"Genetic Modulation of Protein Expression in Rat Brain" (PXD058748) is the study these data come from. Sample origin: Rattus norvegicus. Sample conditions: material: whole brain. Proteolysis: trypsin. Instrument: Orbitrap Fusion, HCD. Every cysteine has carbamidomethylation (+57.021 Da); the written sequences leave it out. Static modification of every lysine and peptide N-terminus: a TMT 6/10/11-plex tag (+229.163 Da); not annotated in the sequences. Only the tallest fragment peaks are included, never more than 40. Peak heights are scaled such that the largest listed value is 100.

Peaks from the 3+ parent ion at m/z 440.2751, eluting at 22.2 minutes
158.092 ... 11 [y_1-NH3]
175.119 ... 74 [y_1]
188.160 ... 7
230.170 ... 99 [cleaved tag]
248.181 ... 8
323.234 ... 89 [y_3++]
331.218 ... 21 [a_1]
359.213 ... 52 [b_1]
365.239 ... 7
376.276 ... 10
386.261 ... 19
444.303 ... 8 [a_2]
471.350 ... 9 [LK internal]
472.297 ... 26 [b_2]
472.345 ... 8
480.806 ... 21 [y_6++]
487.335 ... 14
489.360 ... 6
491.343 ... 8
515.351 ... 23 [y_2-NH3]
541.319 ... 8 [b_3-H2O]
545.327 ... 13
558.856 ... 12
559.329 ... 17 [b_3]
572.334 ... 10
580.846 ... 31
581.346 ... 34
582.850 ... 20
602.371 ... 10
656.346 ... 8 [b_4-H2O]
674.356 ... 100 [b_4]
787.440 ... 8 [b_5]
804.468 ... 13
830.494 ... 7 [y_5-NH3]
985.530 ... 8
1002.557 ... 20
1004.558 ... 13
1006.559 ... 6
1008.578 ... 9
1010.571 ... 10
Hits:
- ELSDLKR (low, 60%)
- EISDIKR (low, 40%)
Neutral mass: 1317.803 Da